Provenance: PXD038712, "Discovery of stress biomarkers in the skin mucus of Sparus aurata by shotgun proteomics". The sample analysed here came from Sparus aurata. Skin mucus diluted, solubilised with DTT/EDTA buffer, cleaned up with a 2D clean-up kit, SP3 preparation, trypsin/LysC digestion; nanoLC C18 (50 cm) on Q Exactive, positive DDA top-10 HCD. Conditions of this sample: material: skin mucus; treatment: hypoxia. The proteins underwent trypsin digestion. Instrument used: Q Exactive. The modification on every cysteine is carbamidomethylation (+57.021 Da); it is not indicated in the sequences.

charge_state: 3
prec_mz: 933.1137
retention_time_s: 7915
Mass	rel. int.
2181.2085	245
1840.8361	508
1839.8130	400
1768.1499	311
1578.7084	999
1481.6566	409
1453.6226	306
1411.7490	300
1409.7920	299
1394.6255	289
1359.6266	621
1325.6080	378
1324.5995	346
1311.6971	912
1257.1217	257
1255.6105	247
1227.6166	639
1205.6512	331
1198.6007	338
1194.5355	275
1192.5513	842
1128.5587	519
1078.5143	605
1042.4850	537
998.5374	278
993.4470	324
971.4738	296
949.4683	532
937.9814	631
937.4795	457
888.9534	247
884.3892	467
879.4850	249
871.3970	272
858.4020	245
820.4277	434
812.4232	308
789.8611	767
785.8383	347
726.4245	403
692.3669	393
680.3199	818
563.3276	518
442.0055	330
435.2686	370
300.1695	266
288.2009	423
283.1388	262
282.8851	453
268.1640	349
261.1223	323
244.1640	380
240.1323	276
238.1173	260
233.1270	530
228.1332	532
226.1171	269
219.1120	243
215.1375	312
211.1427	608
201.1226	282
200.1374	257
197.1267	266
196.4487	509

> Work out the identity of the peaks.
m/z 288.2009: y2
m/z 435.2686: y3
m/z 563.3276: y4
m/z 692.3669: y5
m/z 820.4277: y6
m/z 949.4683: y7
m/z 1078.5143: y8
m/z 1192.5513: y9
m/z 1394.6255: y11
m/z 1481.6566: y12
m/z 1578.7084: y13
m/z 789.8611: y13++
m/z 871.3970: y14++
m/z 993.4470: y16++
m/z 812.4232: b8

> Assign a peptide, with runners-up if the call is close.
GQVQTAQVFPYPSAMNEEQEQFLR
Conf.: 99%

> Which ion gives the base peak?
Ion y13 is the peak at m/z 1578.7084: the last 13 residues (PSAMNEEQEQFLR), charge 1+.

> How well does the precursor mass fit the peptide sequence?
That is an error of +0.6 ppm, since the calculated m/z is 933.1132.

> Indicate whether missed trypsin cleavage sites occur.
Missed sites: 0.